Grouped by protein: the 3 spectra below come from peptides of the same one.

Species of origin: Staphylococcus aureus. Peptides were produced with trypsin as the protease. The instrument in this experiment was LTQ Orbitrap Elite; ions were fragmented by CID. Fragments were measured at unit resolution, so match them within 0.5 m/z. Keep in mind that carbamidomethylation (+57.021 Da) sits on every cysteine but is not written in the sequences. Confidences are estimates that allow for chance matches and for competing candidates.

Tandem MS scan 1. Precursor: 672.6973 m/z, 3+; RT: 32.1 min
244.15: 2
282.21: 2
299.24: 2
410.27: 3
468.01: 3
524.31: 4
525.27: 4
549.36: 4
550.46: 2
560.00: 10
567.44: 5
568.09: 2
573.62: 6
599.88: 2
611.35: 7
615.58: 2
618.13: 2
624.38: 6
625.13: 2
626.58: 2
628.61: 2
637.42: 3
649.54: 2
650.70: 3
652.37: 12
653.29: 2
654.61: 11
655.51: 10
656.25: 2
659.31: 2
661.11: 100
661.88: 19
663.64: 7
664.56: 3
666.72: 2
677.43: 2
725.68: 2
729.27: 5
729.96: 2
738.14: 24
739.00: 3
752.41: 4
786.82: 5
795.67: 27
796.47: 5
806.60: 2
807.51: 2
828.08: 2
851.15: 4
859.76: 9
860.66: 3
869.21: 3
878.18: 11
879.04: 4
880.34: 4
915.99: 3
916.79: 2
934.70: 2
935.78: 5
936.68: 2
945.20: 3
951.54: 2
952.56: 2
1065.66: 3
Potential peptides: {"QGLQDQVEALKEKGFTPK": "firm, 99%"}
Matched peaks:
282.21: b3-NH3
410.27: b4-NH3
549.36: y5
560.00: y10^2+
652.37: b6-H2O
653.29: b6-H2O isotope
661.11: b12-H2O^2+
738.14: y13^2+
752.41: b7-NH3
795.67: y14^2+
859.76: y15^2+
878.18: b16-H2O^2+
880.34: b8-H2O
915.99: y16^2+
934.70: y8

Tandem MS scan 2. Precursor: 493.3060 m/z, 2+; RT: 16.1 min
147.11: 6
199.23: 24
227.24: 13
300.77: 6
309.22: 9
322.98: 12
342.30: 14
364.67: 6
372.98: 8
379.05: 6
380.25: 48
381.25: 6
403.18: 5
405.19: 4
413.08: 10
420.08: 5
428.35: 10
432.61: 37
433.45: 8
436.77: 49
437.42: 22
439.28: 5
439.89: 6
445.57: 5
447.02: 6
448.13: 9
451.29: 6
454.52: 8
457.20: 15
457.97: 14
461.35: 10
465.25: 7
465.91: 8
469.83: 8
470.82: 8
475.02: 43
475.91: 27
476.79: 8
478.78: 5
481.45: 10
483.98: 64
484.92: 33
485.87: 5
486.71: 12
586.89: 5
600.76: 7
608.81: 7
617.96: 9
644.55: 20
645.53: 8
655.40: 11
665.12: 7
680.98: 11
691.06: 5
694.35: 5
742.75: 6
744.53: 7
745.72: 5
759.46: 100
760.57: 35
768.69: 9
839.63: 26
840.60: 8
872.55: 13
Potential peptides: {"ILDGKQIAK": "firm, 99%"}
Matched peaks:
147.11: y1
199.23: a2
227.24: b2
322.98: y6^2+
342.30: b3
380.25: y7^2+
436.77: y8^2+
483.98: precursor-H2O^2+
644.55: y6
645.53: y6 isotope
655.40: b6
759.46: y7
760.57: y7 isotope
839.63: b8
840.60: b8 isotope
872.55: y8

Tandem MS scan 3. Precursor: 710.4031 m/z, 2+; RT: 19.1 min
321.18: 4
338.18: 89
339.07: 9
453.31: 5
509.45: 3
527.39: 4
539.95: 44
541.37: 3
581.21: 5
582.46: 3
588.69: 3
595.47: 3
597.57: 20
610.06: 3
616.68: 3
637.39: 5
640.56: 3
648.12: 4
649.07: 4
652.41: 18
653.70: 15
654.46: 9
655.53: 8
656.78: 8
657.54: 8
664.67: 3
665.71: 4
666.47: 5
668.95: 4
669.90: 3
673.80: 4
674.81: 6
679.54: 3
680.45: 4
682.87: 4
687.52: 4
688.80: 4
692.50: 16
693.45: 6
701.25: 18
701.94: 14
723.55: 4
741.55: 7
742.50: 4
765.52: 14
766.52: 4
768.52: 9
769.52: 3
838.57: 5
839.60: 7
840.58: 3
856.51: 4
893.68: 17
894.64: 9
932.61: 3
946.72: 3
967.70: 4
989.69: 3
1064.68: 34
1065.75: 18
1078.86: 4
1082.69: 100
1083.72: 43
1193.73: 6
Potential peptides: {"ILDGKQIAKDYR": "firm, 99%"}
Matched peaks:
321.18: y2-NH3
338.18: y2
453.31: y3
509.45: b5-H2O
527.39: b5
539.95: y9^2+
597.57: y10^2+
637.39: b6-H2O
652.41: y5
701.25: precursor-H2O^2+
765.52: y6
766.52: y6 isotope
768.52: b7
769.52: b7 isotope
839.60: b8
840.58: b8 isotope
893.68: y7
894.64: y7 isotope
967.70: b9
1064.68: b10-H2O
1065.75: b10-H2O isotope
1082.69: b10
1083.72: b10 isotope
1193.73: y10

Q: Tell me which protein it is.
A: Bifunctional protein FolD (folD, Q99V34).

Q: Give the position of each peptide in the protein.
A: ILDGKQIAK (5-13), ILDGKQIAKDYR (5-16), QGLQDQVEALKEKGFTPK (17-34).

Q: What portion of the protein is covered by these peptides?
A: In residues: 30 of 286, or 10%.